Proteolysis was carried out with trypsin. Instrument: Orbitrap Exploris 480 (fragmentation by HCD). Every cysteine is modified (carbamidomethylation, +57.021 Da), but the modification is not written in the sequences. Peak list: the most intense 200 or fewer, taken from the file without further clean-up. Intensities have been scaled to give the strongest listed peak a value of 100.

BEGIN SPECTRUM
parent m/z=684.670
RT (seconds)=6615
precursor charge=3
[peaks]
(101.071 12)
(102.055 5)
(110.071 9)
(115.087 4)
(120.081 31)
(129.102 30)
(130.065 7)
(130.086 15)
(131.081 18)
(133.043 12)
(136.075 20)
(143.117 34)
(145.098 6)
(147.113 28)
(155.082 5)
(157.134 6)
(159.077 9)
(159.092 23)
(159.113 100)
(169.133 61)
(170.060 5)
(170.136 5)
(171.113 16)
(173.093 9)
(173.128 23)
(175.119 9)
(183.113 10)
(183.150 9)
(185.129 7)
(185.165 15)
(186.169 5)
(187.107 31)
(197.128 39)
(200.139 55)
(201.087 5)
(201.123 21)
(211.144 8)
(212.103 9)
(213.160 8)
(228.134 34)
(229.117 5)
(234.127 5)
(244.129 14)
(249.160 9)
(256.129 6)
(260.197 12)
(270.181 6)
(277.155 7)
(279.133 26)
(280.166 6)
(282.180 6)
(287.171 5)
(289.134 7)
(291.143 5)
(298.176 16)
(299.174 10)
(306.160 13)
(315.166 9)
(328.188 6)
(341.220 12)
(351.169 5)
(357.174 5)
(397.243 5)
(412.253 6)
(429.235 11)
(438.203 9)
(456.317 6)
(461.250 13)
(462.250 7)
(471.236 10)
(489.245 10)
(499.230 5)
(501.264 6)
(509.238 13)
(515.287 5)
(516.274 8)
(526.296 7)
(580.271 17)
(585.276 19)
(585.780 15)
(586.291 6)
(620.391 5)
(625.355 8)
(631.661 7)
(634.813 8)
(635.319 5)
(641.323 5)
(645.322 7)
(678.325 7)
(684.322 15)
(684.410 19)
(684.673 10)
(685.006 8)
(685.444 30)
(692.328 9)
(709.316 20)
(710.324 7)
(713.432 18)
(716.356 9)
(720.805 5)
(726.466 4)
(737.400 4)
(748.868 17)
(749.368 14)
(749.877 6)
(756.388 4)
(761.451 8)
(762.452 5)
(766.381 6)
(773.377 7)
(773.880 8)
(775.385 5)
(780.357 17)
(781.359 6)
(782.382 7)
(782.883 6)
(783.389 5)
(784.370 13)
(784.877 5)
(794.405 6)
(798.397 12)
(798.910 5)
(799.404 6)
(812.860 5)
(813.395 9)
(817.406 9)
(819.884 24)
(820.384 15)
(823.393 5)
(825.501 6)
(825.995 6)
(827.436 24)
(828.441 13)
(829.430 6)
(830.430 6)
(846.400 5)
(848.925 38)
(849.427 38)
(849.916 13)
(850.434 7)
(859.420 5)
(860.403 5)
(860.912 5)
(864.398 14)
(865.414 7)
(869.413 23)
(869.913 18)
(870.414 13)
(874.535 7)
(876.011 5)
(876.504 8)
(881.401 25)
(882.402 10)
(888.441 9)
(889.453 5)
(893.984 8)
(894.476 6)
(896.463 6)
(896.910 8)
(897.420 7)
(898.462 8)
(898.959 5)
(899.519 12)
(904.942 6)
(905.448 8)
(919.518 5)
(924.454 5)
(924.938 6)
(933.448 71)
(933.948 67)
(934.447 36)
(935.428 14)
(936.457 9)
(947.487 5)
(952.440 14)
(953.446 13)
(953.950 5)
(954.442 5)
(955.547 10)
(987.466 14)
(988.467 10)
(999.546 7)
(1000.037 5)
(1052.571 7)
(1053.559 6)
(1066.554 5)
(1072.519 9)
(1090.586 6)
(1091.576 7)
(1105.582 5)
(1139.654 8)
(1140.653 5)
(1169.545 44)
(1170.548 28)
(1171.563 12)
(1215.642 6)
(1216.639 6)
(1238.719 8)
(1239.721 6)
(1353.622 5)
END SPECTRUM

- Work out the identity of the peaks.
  [(147.11, "y1 +K"), (351.17, "y3 +GM[+15.9949]"), (438.20, "y4 +S"), (509.24, "y5 +A"), (580.27, "y6 +A"), (709.32, "y7 +E"), (780.36, "y8 +A"), (881.40, "y9 +T"), (952.44, "y10 +A"), (1353.62, "y14"), (782.38, "y16++ +PL"), (171.11, "b2 +GI"), (228.13, "b3 +G"), (489.25, "b6 +GGF"), (586.29, "b7 +P"), (827.44, "b10 +LGA"), (987.47, "b11 +C"), (129.10, "y1-H2O"), (130.09, "y1-NH3"), (287.17, "y3-CH4SO"), (516.27, "y6-CH4SO"), (645.32, "y7-CH4SO"), (716.36, "y8-CH4SO"), (817.41, "y9-CH4SO"), (888.44, "y10-CH4SO"), (773.38, "y16-H2O++"), (471.24, "b6-H2O"), (143.12, "a2"), (200.14, "a3"), (461.25, "a6"), (244.13, "internal ATA"), (499.23, "internal PLGAC"), (102.06, "immonium E"), (120.08, "immonium F"), (133.04, "immonium C(cam)"), (462.25, "a6 isotope"), (710.32, "y7 isotope"), (773.88, "y16-H2O++ isotope"), (781.36, "y8 isotope"), (782.88, "y16++ isotope"), (783.39, "y16++ 2nd isotope"), (828.44, "b10 isotope"), (882.40, "y9 isotope"), (889.45, "y10-CH4SO isotope"), (953.45, "y10 isotope"), (954.44, "y10 2nd isotope"), (988.47, "b11 isotope")]

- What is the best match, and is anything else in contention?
  GIGGGFPLGACLATAEAASGM[+15.9949]K
ID confidence: 99%
Other candidates: none
Probable second peptide in the scan: NIIANPNCSTAQLVVALKPLHDFAK, charge 4, m/z 684.38; its peaks: b3 341.22, b4 412.25, b5 526.30, b8 897.42, y10 1139.65, y11 1238.72